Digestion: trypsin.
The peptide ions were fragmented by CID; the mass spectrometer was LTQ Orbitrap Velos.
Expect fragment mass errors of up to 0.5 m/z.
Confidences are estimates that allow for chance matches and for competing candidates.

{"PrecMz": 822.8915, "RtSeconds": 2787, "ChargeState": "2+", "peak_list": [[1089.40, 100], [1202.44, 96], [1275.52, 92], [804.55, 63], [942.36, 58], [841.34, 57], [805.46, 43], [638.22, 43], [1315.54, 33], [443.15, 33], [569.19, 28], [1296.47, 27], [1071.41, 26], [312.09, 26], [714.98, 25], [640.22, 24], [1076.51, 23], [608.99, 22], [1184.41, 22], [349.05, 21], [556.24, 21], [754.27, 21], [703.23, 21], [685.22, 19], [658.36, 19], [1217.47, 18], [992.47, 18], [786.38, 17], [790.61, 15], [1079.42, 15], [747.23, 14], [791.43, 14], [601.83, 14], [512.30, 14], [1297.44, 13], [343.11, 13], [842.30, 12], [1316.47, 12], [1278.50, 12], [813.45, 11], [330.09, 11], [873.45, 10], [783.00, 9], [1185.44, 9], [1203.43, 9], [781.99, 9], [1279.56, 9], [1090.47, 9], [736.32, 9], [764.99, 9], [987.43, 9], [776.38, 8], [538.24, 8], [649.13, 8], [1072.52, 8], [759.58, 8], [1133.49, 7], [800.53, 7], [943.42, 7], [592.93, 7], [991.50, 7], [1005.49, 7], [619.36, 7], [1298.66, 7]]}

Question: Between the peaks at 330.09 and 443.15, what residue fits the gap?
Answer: The separation is 113.06, consistent with leucine or isoleucine (L/I) at residue mass 113.08.

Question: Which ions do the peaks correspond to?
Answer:
mz,ion
349.05,y3
512.30,y4
569.19,y5
640.22,y6
754.27,y7
841.34,y8
942.36,y9
1089.40,y10
1202.44,y11
601.83,y11++
1315.54,y12
658.36,y12++
714.98,y13++
330.09,b3
443.15,b4
556.24,b5
703.23,b6
1005.49,b9
1076.51,b10
1133.49,b11
1296.47,b12
1071.41,y10-H2O
1184.41,y11-H2O
592.93,y11-H2O++
312.09,b3-H2O
538.24,b5-H2O
685.22,b6-H2O
786.38,b7-H2O
873.45,b8-H2O
987.43,b9-H2O
1278.50,b12-H2O
776.38,a7
842.30,y8 iso1
943.42,y9 iso1
1072.52,y10-H2O iso1
1090.47,y10 iso1
1203.43,y11 iso1
1297.44,b12 iso1
1316.47,y12 iso1

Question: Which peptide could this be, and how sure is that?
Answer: DTIIIM[Oxidation]TSNAGYSDK 99%

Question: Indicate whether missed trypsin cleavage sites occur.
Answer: None were missed.

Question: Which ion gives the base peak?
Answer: The identity of the m/z 1089.40 peak is y10: the last 10 residues (MTSNAGYSDK), charge 1+.